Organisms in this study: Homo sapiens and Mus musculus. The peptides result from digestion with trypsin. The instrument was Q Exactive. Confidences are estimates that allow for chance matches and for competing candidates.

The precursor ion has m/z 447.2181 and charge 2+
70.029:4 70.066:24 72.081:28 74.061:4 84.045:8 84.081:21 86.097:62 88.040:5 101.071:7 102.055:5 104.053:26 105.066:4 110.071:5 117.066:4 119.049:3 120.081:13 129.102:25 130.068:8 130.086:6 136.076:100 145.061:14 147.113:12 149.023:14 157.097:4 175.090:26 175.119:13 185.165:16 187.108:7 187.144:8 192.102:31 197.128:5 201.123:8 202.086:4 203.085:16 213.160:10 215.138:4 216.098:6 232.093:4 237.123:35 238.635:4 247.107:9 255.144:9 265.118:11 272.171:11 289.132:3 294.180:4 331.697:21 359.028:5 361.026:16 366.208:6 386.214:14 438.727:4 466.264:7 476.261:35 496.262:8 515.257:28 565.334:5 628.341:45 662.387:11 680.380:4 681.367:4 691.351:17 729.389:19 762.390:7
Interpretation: MASQPFGR 99%
Modified residues: none; Molecular formula: C38H60N12O11S; Precursor mass error: -1.0 ppm; Share of listed intensity explained: 21%; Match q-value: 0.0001; Measured neutral mass: 892.422 Da; Order not fixed by the main ion series: S3-Q4, P5-G7
Peak identities: 70.07 P immonium, 84.05 Q-NH3 immonium, 101.07 Q immonium, 104.05 M immonium, 120.08 F immonium, 175.09 a(2), 175.12 y(1), 203.09 b(2), 238.64 y(4)++, 476.26 y(4), 691.35 y(6), 762.39 y(7)
Apparently also in the isolation window: YTIENPR/2 at m/z 446.73, with 265.12 b(2), 272.17 y(2), 386.21 y(3), 515.26 y(4), 628.34 y(5), 729.39 y(6)